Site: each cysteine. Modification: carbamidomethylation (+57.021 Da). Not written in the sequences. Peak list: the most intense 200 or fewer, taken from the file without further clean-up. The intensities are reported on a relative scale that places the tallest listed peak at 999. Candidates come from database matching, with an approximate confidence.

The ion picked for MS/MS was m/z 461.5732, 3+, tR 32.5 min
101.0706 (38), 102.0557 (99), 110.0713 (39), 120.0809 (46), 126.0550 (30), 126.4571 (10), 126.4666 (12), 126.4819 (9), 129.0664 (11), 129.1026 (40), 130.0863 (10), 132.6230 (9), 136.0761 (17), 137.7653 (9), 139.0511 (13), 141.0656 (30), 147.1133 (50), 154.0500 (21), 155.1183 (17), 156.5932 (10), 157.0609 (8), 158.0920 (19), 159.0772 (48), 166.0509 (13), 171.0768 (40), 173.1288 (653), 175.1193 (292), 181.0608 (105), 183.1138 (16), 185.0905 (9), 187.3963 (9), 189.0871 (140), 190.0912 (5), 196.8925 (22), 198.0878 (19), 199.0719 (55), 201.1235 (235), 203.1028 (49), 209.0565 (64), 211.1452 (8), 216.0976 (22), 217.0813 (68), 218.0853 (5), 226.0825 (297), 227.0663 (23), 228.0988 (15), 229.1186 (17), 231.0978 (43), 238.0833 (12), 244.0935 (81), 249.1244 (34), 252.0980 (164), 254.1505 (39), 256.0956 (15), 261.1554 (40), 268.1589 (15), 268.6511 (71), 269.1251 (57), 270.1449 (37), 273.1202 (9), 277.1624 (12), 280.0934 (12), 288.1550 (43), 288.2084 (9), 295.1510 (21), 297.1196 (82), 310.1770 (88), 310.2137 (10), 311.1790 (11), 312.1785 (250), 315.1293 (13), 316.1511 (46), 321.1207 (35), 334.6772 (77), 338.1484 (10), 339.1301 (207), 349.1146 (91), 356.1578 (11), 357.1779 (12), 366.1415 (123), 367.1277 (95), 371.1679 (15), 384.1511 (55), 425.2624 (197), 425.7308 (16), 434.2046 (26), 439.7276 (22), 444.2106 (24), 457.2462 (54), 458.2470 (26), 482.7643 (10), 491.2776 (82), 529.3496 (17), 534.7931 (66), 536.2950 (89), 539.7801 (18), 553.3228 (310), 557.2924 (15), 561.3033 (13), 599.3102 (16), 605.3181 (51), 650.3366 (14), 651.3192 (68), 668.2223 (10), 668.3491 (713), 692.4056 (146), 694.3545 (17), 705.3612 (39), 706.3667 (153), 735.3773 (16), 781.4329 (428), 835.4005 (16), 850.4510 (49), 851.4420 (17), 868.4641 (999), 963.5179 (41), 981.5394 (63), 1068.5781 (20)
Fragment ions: 101.0706 [imm(Q)]; 102.0557 [a1]; 110.0713 [imm(H)]; 141.0656 [int AS-H2O]; 156.5932 [y2²⁺]; 158.0920 [y1-NH3]; 159.0772 [int AS]; 173.1288 [int SL-CO]; 175.1193 [y1]; 183.1138 [int SL-H2O]; 201.1235 [int SL]; 216.0976 [a2]; 226.0825 [b2-H2O]; 227.0663 [b2-NH3]; 229.1186 [int LD]; 244.0935 [b2]; 268.6511 [y4-NH3²⁺]; 270.1449 [int SLS-H2O]; 273.1202 [int NAS]; 277.1624 [y4²⁺]; 288.1550 [int SLS]; 295.1510 [y2-NH3]; 297.1196 [b3-H2O]; 312.1785 [y2]; 315.1293 [b3]; 316.1511 [int SLD]; 334.6772 [y5²⁺]; 357.1779 [int LDQ]; 384.1511 [b4-H2O]; 425.2624 [y3]; 425.7308 [y7-H2O²⁺]; 444.2106 [int SLDQ]; 482.7643 [y8-NH3²⁺]; 491.2776 [y8²⁺]; 534.7931 [y9²⁺]; 536.2950 [y4-NH3]; 553.3228 [y4]; 561.3033 [y10-H2O²⁺]; 650.3366 [y5-H2O]; 651.3192 [y5-NH3]; 668.3491 [y5]; 781.4329 [y6]; 850.4510 [y7-H2O]; 851.4420 [y7-NH3]; 868.4641 [y7]; 981.5394 [y8]; 1068.5781 [y9]
Putative IDs:
  ENASLSLDQIHR [99%]
Formula: C57H95N19O21 | Intensity explained: 68% | Bond coverage: 10 of 11 | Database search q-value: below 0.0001 | From protein: Xaa-Pro aminopeptidase (SMACR_07000, A0A8S8ZN88) | Species: Sordaria macrospora | Measured neutral mass: 1381.698 Da

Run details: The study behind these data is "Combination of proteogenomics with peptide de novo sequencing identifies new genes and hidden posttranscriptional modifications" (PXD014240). The sample was taken from Sordaria macrospora. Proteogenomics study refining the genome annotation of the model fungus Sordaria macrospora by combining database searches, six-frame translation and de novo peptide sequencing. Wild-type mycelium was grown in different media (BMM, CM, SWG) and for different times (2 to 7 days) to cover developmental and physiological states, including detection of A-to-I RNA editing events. Experimental condition: strain: R19027 (wild type); genotype: wild type; genome: PRJNA391581; material: mycelium; time: 7 days; medium: BMM liquid medium; method: trypsin digestion, pH 8. The proteins had been digested by trypsin.